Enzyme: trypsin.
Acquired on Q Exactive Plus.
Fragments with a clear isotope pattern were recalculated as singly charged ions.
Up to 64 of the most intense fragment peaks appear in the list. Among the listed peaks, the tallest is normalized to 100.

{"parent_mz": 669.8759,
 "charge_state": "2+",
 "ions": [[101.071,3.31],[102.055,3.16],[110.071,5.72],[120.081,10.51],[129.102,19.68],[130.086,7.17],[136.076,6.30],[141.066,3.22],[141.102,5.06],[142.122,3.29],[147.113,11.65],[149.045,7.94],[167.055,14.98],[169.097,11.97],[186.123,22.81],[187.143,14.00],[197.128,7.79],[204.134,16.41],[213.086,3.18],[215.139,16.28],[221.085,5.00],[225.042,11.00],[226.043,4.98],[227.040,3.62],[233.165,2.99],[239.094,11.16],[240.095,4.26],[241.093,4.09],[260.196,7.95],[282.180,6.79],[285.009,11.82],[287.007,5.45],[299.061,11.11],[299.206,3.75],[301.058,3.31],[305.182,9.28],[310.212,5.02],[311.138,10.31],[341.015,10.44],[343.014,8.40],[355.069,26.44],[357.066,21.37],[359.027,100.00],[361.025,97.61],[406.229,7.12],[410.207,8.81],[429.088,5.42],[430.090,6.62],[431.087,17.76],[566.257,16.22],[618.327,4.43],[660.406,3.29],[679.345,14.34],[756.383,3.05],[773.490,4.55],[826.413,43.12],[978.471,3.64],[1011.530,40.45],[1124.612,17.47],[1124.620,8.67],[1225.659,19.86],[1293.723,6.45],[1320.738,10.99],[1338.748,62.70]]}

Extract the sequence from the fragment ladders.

Precursor neutral mass is 1337.737 Da (m/z 669.8759, charge state 2+).

y series from the C-terminal end, starting value H2O + H+ (19.018):
y1 147.113: +128.095 = K
y2 204.134: +57.021 = G
y3 305.182: +101.048 = T
y4 406.229: +101.047 = T
y5 566.257: +160.028 = C(+57.02)
y6 679.345: +113.088 = L/I
y7 826.413: +147.068 = F
y8 1011.530: +185.117 = K(+57.02)
y9 1124.612: +113.082 = L/I
y10 1225.659: +101.047 = T
Beyond the last y ion, up to the whole peptide (MH+): 113.09 = L/I

For the b series, read from the N-terminus and start from a proton (1.007):
b2 215.139: +214.132 = a gap that may be L/I + T (this step gives no order)
b 660.406: +445.267 = a stretch that the mass alone does not identify
b 773.490: +113.084 = L/I

The matched peptide reads LTLK[+57.0215]FIC[+57.0215]TTGK and has a calculated mass of 1337.738 Da. The mass differences alone cannot distinguish L from I.

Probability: 0.90
Annotation: 120.081 immonium F, 129.102 y1-H2O, 130.086 y1-NH3, 147.113 y1, 186.123 y2-H2O, 187.143 a2, 197.128 b2-H2O, 204.134 y2, 215.139 b2, 305.182 y3, 310.212 b3-H2O, 406.229 y4, 566.257 y5, 660.406 b5, 679.345 y6, 773.490 b6, 826.413 y7, 1011.530 y8, 1124.612 y9, 1225.659 y10, 1338.748 precursor